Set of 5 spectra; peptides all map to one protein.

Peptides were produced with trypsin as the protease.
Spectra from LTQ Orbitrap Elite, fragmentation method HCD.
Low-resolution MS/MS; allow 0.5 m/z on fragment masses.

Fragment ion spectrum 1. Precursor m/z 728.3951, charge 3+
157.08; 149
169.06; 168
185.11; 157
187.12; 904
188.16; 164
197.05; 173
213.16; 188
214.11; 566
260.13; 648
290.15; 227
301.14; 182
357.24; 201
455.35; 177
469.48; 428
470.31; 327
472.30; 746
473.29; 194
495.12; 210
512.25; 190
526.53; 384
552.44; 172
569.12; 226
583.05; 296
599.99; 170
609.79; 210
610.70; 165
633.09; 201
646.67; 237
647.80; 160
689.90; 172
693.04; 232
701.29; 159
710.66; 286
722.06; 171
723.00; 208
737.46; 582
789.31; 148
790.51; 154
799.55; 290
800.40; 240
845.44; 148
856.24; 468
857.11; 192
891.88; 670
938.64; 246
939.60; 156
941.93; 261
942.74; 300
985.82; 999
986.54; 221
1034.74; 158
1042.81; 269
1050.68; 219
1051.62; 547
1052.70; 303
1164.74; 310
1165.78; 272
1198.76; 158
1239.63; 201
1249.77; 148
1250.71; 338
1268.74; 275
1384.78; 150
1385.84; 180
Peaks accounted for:
y2 +IK: 260.13
y4 +PD: 472.30
y7 +IFI: 845.44
y10 +SHE: 1198.76
y10++: 599.99
y12 +SV: 1384.78
y12++: 693.04
y15++ +LNV: 856.24
y16++ +A: 891.88
y17++ +T: 941.93
y18++ +S: 985.82
y19++ +N: 1042.81
b2 +VN: 214.11
b3 +S: 301.14
y3-H2O: 357.24
b2-NH3: 197.05
y4-NH3 or b5-H2O: 455.35
b8 or y14++: 799.55
Candidates: {"VNSTALNVSVSHEIFIPDIK": "99%"}

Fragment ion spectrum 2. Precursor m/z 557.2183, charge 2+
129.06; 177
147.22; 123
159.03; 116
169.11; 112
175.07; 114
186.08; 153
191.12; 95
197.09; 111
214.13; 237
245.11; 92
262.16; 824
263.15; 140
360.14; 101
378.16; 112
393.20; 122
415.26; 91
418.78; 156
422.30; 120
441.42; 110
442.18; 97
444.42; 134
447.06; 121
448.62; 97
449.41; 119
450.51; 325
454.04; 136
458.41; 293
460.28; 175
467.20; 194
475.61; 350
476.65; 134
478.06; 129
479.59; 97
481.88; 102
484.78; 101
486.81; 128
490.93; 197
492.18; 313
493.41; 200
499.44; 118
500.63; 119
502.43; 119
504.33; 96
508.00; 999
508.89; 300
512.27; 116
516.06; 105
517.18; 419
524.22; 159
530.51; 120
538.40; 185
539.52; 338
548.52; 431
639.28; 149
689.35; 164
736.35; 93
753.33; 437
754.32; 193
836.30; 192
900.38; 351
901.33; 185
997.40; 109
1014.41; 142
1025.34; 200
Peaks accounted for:
y1 +R: 175.07
y2 +S: 262.16
y4 +M[Oxidation]D: 524.22
y5 +D: 639.28
y6 +N: 753.33
y7 +M[Oxidation]: 900.38
y7++: 450.51
y8 +N: 1014.41
y8++: 508.00
b2 +VN: 214.13
y2-NH3: 245.11
y3-NH3: 360.14
y8-NH3: 997.40
b2-NH3: 197.09
a2: 186.08
p-H2O++: 548.52
y6 iso1: 754.32
y7 iso1: 901.33
Candidates: {"VNM[Oxidation]NDM[Oxidation]DSR": "99%"}

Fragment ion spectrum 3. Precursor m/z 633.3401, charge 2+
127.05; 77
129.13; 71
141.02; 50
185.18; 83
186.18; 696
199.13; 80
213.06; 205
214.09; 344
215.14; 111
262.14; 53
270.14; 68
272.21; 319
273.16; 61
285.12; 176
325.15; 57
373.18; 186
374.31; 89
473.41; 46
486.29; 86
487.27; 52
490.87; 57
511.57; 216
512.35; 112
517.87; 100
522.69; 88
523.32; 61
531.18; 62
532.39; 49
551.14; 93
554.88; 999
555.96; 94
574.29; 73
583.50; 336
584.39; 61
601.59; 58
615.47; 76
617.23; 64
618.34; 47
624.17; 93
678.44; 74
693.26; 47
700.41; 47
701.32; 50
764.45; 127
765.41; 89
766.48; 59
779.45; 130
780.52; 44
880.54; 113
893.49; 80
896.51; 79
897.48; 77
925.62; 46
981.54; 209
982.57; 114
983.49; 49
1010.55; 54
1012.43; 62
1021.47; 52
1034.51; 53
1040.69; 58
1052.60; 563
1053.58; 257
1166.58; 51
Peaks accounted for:
y2 +DK: 262.14
y5 +GIV: 531.18
y6 +F: 678.44
y7 +T: 779.45
y8 +T: 880.54
y9 +T: 981.54
y10 +A: 1052.60
b2 +NV: 214.09
b3 +A: 285.12
b5 +TT: 487.27
y1-H2O: 129.13
y10-H2O: 1034.51
y10-H2O++: 517.87
a2: 186.18
a8: 764.45
p-H2O++: 624.17
y7 iso1: 780.52
y9 iso1: 982.57
y10 iso1: 1053.58
Candidates: {"NVATTTFGIVDK": "99%"}

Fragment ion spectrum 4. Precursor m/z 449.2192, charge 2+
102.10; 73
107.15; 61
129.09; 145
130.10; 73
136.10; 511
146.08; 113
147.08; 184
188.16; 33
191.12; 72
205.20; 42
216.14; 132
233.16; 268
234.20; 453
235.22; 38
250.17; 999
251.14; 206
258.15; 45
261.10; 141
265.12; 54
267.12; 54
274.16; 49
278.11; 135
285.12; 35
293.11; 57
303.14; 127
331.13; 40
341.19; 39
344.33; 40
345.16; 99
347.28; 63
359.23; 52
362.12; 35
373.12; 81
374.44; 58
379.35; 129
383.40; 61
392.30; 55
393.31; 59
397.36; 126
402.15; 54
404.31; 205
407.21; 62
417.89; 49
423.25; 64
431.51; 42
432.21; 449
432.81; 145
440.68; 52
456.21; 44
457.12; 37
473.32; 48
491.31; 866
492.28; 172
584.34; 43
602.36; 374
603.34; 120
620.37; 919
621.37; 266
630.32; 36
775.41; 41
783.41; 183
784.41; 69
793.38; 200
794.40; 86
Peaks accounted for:
y1 +K: 147.08
y2 +S: 234.20
y3 +L: 347.28
y4 +G: 404.31
y5 +S: 491.31
y6 +E: 620.37
y7 +Y: 783.41
y7++: 392.30
b2 +NY: 278.11
b3 +E: 407.21
y1-H2O: 129.09
y2-H2O: 216.14
y5-H2O: 473.32
b2-NH3: 261.10
a2: 250.17
immonium Y: 136.10
y5 iso1: 492.28
y6 iso1: 621.37
y7 iso1: 784.41
Candidates: {"NYESGLSK": "99%"}

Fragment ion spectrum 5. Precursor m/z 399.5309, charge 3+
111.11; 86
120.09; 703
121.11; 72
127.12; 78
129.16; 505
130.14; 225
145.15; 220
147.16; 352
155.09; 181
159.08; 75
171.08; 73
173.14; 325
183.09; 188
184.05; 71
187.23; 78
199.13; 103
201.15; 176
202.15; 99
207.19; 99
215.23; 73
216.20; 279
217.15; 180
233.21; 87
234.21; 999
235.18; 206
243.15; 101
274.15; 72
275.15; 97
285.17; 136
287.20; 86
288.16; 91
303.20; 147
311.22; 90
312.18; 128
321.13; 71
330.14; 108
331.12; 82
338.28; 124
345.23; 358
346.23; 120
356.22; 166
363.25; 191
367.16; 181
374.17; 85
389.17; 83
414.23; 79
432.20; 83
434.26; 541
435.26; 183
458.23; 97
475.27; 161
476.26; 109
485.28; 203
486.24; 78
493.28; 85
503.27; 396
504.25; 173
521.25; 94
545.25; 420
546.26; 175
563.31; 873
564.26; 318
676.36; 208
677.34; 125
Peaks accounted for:
y1 +K: 147.16
y2 +S: 234.21
y3 +E: 363.25
y4 +A: 434.26
y5 +E: 563.31
y6 +I: 676.36
b2 +AT: 173.14
b4 +GG: 287.20
b5 +S: 374.17
b6 +F: 521.25
y1-H2O: 129.16
y2-H2O: 216.20
y3-H2O: 345.23
b2-H2O: 155.09
b5-H2O: 356.22
b6-H2O: 503.27
a2: 145.15
immonium F: 120.09
y4 iso1: 435.26
b6-H2O iso1: 504.25
y5 iso1: 564.26
Candidates: {"ATGGSFIEAESK": "99%"}

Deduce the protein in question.
Uncharacterized protein (Ccel_0254, B8I561, Ruminiclostridium cellulolyticum).

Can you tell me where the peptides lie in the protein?
NVATTTFGIVDK (96-107), VNSTALNVSVSHEIFIPDIK (193-212), VNMNDMDSR (328-336), ATGGSFIEAESK (365-376), NYESGLSK (377-384).

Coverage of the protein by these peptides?
Together they cover 61 out of 400 residues (15%).